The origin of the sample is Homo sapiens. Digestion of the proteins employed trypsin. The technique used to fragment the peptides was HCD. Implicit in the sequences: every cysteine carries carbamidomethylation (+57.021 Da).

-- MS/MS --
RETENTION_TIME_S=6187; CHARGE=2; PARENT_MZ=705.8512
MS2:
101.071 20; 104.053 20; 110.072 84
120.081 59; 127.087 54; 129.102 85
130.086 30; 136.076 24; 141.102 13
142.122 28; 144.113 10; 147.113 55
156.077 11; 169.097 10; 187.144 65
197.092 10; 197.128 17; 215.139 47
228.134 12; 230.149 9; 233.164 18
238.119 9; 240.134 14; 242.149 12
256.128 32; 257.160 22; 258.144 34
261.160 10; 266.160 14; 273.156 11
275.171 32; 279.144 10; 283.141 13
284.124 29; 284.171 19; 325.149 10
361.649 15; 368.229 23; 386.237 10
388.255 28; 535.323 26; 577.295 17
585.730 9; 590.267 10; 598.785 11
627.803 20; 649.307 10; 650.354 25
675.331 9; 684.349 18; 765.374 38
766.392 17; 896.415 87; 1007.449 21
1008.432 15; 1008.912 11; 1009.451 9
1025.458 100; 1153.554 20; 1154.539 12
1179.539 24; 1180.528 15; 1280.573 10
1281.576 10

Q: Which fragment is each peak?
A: 147.113 (y1+), 275.171 (y2+), 388.255 (y3+), 535.323 (y4+), 650.354 (y5+), 765.374 (y6+), 896.415 (y7+), 1025.458 (y8+), 1153.554 (y9+), 627.803 (y10++), 258.144 (b2+), 386.237 (b3+), 130.086 (y1-NH3+), 257.160 (y2-H2O+), 1007.449 (y8-H2O+), 1008.432 (y8-NH3+), 240.134 (b2-H2O+), 368.229 (b3-H2O+), 129.102 (a1+), 230.149 (a2+), 233.164 (FL-CO internal), 242.149 (LQ internal), 261.160 (FL internal), 101.071 (Q immonium), 104.053 (M immonium), 120.081 (F immonium)

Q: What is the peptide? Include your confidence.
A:
#1 (+43.01)-ITKEMDDFLQK, probability 0.99

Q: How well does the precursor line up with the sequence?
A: The error is +1.3 ppm, given a calculated m/z of 705.8503.